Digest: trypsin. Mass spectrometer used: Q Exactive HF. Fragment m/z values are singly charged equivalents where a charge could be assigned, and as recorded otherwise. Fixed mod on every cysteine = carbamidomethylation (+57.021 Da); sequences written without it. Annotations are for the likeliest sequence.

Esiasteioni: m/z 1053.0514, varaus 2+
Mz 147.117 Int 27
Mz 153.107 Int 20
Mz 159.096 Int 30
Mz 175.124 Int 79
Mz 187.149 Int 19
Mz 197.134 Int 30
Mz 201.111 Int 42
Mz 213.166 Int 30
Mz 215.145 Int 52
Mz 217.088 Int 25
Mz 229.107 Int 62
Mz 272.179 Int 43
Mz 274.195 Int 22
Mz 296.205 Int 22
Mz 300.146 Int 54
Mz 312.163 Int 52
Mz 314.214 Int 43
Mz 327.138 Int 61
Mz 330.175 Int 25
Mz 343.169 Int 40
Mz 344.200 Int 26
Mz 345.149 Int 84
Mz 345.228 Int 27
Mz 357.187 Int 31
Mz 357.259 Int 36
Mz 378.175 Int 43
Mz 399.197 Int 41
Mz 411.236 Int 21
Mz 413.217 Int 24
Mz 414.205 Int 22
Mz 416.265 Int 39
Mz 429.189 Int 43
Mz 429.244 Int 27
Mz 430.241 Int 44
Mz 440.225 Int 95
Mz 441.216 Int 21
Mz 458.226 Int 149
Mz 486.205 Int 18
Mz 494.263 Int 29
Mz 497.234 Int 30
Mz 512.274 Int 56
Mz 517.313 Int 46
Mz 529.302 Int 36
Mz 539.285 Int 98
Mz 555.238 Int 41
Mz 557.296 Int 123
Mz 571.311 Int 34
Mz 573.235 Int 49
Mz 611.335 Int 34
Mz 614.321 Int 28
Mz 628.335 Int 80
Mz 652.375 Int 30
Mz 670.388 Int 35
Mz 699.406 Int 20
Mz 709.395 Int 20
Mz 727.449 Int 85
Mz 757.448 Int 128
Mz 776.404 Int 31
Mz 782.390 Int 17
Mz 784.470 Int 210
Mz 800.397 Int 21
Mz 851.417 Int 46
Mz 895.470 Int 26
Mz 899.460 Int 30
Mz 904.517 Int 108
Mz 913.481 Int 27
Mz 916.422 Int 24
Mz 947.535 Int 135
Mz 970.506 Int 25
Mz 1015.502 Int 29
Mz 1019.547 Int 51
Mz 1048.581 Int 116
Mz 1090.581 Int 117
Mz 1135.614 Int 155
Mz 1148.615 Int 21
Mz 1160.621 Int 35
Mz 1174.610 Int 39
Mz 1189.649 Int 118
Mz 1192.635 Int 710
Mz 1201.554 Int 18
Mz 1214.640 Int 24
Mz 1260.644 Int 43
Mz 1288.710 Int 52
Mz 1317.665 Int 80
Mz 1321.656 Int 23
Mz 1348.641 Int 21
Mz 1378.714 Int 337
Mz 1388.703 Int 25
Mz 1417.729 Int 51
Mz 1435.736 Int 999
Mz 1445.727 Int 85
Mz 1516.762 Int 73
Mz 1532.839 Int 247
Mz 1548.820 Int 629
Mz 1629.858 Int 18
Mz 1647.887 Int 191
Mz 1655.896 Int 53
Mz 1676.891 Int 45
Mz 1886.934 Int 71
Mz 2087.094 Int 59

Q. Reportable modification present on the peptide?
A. No modifications to list.

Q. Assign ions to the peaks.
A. y3 (345.228), y4 (416.265), y5 (517.313), y7 (727.449), y8 (784.470), y9 (947.535), y10 (1048.581), y11 (1135.614), y12 (1192.635), y13 (1378.714), y14 (1435.736), y15 (1548.820), y16 (1647.887), b5 (458.226), b6 (557.296), b9 (913.481), b10 (970.506), b13 (1321.656), y14-H2O (1417.729), b6-H2O (539.285), b7-H2O (652.375), b8-H2O (709.395), b9-H2O (895.470), a6 (529.302)

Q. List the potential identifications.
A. GADTLVLGWGSTYGPITAAVR
Assignment confidence: 99%